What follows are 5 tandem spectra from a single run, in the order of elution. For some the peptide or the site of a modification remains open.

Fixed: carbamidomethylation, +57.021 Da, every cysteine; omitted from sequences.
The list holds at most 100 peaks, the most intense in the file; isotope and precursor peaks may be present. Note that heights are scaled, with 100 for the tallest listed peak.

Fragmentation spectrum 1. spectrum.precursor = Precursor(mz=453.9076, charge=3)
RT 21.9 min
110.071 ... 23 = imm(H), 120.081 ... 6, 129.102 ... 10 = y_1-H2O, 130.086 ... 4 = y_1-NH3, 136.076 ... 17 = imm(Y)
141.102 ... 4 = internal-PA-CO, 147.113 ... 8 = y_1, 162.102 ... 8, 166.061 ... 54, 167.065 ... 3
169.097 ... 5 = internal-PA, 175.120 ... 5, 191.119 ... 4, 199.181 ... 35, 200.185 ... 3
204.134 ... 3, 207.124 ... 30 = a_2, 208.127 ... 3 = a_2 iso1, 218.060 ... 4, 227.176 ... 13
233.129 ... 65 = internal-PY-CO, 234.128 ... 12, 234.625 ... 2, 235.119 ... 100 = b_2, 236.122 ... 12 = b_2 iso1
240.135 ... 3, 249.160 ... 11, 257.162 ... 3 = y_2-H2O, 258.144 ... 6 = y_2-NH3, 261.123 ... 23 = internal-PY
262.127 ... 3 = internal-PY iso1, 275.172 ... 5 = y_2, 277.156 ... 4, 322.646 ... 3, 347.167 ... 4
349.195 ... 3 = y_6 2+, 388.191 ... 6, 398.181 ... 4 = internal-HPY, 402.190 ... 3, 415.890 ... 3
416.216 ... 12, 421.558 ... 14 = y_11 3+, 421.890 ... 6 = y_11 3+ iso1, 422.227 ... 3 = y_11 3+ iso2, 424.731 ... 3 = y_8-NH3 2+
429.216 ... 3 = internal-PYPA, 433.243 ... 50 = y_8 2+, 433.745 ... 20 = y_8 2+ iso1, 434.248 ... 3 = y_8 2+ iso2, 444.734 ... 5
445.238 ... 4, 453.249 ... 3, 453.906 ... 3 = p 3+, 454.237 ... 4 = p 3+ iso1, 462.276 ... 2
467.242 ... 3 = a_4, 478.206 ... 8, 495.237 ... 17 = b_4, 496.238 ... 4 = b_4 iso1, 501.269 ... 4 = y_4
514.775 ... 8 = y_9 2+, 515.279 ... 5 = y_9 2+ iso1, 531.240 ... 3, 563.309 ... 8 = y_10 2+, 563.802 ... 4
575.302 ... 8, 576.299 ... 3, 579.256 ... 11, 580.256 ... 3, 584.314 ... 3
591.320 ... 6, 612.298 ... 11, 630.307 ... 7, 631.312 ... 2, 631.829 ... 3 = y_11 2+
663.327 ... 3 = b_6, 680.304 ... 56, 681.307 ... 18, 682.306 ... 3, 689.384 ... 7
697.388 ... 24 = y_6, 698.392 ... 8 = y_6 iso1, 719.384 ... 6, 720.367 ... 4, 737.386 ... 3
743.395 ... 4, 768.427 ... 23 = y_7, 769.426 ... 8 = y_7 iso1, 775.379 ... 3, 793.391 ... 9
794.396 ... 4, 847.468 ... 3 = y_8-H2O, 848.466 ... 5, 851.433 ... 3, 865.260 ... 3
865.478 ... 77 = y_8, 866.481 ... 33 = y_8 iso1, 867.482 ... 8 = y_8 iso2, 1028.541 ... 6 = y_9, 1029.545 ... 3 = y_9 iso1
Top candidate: PHPYPALT(-h2o)PEQK (very likely)
Intensity explained: 63%; Protein match: Fructose-bisphosphate aldolase A (Aldoa, P05064); Organism: Mus musculus; Precursor neutral mass: 1358.701 Da

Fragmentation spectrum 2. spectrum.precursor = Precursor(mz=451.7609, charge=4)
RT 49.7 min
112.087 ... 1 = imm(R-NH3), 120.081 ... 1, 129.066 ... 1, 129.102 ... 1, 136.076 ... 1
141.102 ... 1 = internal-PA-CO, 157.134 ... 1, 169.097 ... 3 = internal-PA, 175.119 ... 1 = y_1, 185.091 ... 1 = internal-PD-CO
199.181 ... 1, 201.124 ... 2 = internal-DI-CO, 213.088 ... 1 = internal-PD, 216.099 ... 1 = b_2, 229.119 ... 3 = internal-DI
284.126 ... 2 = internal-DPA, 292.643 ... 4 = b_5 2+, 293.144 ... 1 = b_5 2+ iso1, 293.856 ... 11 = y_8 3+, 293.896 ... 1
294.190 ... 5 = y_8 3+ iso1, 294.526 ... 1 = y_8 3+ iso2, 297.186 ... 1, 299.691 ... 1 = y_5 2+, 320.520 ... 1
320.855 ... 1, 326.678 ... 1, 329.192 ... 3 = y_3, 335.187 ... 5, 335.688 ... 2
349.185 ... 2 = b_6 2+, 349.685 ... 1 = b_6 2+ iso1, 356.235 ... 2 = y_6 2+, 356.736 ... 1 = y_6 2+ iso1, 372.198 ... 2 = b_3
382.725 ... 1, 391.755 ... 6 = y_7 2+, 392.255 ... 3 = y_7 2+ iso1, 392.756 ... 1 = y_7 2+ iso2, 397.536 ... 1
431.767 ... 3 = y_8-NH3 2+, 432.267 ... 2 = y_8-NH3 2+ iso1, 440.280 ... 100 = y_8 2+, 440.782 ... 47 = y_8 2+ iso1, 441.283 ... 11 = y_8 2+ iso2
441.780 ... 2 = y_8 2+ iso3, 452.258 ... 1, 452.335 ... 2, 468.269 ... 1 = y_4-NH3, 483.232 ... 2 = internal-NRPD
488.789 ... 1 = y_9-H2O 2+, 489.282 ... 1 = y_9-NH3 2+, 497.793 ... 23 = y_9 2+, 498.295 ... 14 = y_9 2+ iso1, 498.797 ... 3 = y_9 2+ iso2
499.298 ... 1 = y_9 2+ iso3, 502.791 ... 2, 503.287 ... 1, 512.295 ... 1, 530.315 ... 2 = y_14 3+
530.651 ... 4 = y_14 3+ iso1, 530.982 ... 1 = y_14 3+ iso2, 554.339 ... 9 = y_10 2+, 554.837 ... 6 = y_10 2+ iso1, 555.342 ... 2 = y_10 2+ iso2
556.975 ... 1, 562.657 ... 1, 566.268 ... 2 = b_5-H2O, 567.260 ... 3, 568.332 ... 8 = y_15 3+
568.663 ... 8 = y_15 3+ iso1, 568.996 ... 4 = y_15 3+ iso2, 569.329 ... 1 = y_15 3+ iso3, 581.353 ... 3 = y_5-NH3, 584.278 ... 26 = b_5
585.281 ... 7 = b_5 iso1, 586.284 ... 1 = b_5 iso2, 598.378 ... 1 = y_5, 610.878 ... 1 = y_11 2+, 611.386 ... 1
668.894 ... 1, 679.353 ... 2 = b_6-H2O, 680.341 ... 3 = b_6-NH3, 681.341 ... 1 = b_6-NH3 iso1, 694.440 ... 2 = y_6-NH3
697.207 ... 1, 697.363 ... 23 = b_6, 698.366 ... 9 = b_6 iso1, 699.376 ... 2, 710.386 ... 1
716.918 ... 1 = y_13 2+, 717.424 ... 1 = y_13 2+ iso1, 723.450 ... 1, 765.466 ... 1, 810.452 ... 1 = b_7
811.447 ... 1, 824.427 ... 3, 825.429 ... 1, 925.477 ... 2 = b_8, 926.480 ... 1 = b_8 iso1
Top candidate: TNRPDIIDPAILRPGR (very likely); alternatively TNRPDILDPALLRPGR (long shot); alternatively TNRPDLLDPALLRPGR (long shot)
The I/L forms fit the peaks equally well.
Intensity explained: 91%; Precursor neutral mass: 1803.014 Da

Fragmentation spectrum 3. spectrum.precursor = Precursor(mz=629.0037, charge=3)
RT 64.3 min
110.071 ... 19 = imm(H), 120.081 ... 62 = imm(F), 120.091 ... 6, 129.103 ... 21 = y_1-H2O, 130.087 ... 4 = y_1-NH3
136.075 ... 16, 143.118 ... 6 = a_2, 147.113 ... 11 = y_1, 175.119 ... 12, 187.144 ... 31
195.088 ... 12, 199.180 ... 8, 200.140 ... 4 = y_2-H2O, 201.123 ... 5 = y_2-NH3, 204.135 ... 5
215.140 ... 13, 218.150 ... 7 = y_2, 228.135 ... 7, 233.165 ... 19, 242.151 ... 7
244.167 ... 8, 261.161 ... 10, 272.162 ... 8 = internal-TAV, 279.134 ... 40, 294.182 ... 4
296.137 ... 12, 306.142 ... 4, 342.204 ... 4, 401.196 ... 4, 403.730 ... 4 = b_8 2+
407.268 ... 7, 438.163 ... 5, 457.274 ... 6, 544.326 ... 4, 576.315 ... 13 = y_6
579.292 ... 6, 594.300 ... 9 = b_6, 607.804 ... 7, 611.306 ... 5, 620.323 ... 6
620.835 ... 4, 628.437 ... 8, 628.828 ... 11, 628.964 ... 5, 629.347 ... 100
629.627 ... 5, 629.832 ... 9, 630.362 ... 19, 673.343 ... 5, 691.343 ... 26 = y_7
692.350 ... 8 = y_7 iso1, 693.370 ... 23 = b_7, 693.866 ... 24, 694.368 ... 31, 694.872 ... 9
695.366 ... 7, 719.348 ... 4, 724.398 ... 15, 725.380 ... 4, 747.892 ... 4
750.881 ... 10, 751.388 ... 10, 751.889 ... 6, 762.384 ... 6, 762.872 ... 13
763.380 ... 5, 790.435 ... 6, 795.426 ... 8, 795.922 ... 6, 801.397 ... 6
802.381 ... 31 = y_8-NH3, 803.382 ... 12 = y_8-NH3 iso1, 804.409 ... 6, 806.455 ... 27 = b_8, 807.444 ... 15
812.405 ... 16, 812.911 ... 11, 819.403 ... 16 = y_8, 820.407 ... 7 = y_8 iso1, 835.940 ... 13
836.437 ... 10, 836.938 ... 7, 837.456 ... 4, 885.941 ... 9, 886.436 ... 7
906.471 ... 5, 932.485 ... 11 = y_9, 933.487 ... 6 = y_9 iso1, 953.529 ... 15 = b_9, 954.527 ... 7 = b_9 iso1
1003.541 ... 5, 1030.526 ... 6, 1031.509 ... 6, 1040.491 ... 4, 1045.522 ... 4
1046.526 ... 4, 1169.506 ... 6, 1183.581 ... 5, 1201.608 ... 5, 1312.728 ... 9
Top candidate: AVHNTAVLFLQN(deam)GPGFAK (near certain)
Intensity explained: 32%; Protein match: mRNA (2'-O-methyladenosine-N(6)-)-methyltransferase (Pcif1, P59114); Organism: Mus musculus; Precursor neutral mass: 1883.989 Da

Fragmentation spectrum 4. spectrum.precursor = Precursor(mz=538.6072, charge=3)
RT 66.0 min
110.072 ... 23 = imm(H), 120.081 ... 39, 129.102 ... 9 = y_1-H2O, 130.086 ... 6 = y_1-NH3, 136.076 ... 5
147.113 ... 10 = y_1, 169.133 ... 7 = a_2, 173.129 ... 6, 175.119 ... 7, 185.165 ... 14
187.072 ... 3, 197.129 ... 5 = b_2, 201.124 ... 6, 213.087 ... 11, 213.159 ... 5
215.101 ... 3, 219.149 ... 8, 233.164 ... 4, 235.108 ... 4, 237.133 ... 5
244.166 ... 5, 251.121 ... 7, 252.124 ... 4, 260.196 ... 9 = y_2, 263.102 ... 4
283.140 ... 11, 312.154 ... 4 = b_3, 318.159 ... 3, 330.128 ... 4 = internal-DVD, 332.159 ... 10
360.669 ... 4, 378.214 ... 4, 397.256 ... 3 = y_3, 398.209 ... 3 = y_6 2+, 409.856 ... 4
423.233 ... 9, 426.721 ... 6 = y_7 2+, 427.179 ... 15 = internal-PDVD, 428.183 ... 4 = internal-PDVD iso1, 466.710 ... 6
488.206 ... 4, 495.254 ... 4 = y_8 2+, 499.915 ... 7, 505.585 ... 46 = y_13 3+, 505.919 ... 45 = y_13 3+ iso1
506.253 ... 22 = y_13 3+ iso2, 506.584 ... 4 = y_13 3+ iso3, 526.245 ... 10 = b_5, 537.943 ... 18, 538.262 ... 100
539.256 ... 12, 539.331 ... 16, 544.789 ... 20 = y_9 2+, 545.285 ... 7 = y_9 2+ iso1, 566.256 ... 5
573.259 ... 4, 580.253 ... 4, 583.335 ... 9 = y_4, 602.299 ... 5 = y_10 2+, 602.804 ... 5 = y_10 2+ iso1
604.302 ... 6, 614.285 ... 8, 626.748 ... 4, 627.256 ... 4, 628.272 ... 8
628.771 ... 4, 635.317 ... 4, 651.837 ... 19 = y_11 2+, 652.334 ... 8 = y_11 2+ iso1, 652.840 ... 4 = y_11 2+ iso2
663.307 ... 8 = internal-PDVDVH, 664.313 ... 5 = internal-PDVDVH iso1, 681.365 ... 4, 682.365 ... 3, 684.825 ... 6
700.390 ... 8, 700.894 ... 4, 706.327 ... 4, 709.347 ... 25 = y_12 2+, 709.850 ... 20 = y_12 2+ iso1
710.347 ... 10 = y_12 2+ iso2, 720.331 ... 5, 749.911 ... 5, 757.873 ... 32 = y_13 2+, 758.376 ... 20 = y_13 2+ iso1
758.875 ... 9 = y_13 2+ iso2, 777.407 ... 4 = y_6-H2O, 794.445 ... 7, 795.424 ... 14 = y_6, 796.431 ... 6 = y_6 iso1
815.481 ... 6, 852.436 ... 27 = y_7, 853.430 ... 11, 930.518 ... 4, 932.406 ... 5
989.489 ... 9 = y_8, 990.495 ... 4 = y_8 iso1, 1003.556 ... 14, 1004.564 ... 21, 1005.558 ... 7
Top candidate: VPDVDVHGPDWHLK (near certain)
Intensity explained: 50%; Protein match: AHNAK nucleoprotein (Ahnak, E9Q616); Organism: Mus musculus; Precursor neutral mass: 1612.800 Da

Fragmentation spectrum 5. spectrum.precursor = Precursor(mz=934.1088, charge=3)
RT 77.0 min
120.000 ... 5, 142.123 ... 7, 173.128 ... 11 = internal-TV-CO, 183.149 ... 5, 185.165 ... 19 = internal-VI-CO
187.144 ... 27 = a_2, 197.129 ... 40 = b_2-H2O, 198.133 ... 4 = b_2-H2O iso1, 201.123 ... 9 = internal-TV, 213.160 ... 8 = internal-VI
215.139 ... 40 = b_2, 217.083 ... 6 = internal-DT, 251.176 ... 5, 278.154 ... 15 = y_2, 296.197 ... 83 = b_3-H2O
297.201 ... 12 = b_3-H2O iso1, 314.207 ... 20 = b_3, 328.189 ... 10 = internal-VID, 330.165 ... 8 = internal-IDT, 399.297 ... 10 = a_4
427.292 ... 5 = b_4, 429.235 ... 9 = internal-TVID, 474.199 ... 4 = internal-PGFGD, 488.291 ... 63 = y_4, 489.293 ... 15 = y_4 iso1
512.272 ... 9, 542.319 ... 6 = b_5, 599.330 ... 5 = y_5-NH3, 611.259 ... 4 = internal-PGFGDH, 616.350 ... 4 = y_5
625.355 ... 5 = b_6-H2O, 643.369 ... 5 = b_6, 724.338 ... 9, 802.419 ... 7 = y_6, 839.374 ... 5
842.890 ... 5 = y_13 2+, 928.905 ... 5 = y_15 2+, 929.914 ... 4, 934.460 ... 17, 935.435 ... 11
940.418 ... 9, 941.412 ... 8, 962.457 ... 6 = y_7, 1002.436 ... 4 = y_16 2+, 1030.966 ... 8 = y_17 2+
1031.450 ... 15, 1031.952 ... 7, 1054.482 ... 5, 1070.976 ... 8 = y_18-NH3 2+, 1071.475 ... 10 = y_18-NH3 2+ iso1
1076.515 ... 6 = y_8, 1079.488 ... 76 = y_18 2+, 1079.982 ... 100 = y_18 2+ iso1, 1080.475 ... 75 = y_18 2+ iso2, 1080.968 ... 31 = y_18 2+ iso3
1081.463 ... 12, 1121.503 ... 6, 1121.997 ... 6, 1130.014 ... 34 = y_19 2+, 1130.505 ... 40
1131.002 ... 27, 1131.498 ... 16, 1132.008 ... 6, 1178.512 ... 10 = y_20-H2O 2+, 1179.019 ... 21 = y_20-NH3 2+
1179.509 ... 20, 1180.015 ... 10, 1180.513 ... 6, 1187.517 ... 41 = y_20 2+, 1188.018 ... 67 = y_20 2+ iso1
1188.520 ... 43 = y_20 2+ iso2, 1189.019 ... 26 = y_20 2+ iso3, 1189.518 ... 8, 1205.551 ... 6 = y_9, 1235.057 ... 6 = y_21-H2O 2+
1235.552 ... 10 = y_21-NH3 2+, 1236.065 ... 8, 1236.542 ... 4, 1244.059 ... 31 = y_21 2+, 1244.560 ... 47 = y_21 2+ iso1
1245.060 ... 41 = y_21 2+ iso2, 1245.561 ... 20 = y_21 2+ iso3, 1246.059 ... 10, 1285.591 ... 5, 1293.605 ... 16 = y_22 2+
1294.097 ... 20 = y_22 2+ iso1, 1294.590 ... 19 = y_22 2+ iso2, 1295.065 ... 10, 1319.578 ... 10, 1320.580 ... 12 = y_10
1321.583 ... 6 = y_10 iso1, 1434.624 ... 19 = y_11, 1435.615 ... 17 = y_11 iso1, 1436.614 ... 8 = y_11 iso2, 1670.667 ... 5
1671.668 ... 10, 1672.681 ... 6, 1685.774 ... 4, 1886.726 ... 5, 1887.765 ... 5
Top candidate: LTVIDTPGFGDHINN(deam)ENCWQPIMK (likely); alternatively LTVIDTPGFGDHIN(deam)NENCWQPIMK (long shot)
Positional isomers that this scan does not fully resolve.
Protein match: Septin-9 (Septin9, Q80UG5); Organism: Mus musculus; Precursor neutral mass: 2799.305 Da

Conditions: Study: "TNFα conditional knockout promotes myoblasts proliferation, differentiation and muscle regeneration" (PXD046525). Organism: Mus musculus. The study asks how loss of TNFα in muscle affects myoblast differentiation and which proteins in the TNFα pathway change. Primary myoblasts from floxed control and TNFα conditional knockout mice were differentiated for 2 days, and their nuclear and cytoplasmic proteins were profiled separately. Conditions of this sample: material: primary myoblasts; genotype: floxed control (Tnf flox); time: 2 days differentiation; extract: nuclear protein fraction. Peptides were generated by digestion with trypsin. Precursors were fragmented using HCD; instrument: Orbitrap Exploris 480.